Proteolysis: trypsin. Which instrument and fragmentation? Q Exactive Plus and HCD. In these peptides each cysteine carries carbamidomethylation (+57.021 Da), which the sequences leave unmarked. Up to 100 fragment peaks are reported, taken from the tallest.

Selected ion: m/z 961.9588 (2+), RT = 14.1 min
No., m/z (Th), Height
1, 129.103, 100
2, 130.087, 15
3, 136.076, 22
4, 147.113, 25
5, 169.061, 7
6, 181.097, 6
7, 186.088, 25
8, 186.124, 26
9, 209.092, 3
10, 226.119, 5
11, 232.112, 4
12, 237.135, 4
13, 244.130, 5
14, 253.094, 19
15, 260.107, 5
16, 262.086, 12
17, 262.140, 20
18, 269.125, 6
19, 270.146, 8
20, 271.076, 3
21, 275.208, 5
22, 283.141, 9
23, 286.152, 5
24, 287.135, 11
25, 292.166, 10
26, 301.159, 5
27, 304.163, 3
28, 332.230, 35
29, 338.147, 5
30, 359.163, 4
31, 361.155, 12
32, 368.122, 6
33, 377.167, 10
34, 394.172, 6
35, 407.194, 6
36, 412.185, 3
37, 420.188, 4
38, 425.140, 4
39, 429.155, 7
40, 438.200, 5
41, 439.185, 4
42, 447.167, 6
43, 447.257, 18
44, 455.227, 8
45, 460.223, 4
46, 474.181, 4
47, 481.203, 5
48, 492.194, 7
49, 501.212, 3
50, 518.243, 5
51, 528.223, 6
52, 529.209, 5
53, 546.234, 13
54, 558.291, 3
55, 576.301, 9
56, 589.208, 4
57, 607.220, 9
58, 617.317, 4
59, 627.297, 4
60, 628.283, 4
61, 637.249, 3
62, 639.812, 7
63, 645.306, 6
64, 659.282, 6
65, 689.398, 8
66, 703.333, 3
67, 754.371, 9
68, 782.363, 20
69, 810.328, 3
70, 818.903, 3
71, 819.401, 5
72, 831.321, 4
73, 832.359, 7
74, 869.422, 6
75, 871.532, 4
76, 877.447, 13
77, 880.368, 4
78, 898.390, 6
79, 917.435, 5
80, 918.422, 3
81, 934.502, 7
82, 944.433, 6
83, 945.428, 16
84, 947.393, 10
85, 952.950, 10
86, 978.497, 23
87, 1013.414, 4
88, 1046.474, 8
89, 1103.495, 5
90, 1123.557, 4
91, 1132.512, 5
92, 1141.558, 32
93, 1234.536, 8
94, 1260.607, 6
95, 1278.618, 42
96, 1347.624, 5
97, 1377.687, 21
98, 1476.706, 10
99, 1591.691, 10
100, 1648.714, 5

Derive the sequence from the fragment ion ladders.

For precursor m/z 961.9588 and charge 2+: neutral mass 1921.903 Da.

y series from the C-terminal end, starting value H2O + H+ (19.018):
y1 147.113: +128.095 = K
y2 275.208: +128.095 = K
y3 332.230: +57.022 = G
y4 447.257: +115.027 = D
y5 576.301: +129.044 = E
y? 877.447: +301.146 = unidentified residues
y? 978.497: +101.050 = T
y? 1141.558: +163.061 = Y
y? 1278.618: +137.060 = H
y? 1377.687: +99.069 = V
Spacing between the final y ion and MH+: 545.22 = unidentified residues

Start at 1.007 (a proton) and follow the b series from the N-terminus:
b2 186.088: +185.081 = a gap consistent with A + N, or G + Q
b3 287.135: +101.047 = T
b4 447.167: +160.032 = C(+57.02)
b5 546.234: +99.067 = V
b6 645.306: +99.072 = V
b7 782.363: +137.057 = H
b8 945.428: +163.065 = Y
b9 1046.474: +101.046 = T
b10 1103.495: +57.021 = G
b11 1234.536: +131.041 = M
b12 1347.624: +113.088 = L/I
b14 1591.691: +244.067 = a gap consistent with D + E
b15 1648.714: +57.023 = G
Gap between the last b ion and the whole peptide (MH+, less water): 256.19 = a mass that would fit K + K

Together the steps give [185.081]TCVVHYTGMLEDGKK, with each open stretch written as its mass. Leu and Ile weigh the same, so both are written L.

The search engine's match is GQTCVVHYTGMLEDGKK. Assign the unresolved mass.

GQ accounts for the 185.081 gap (calc. 185.080).
The peptide's calculated mass is 1921.903 Da.

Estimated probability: 0.99
Explained peaks: 147.113 y1, 275.208 y2, 332.230 y3, 447.257 y4, 576.301 y5, 877.447 y8, 978.497 y9, 1141.558 y10, 1278.618 y11, 639.812 y11++, 1377.687 y12, 818.903 y14++, 869.422 y15++, 186.088 b2, 287.135 b3, 447.167 b4, 546.234 b5, 645.306 b6, 782.363 b7, 945.428 b8, 1046.474 b9, 1103.495 b10, 1234.536 b11, 1347.624 b12, 1591.691 b14, 1648.714 b15, 129.103 y1-H2O, 130.087 y1-NH3, 558.291 y5-H2O, 1123.557 y10-H2O, 1260.607 y11-H2O, 169.061 b2-NH3, 269.125 b3-H2O, 429.155 b4-H2O, 528.223 b5-H2O, 529.209 b5-NH3, 627.297 b6-H2O, 628.283 b6-NH3, 518.243 a5, 754.371 a7, 917.435 a8, 952.950 precursor-H2O++, 186.124 internal GK, 232.112 internal CV-CO, 237.135 internal VH, 260.107 internal CV, 262.086 internal TC, 361.155 internal TCV, 460.223 internal TCVV, 136.076 Imm-Y, 819.401 y14++ isotope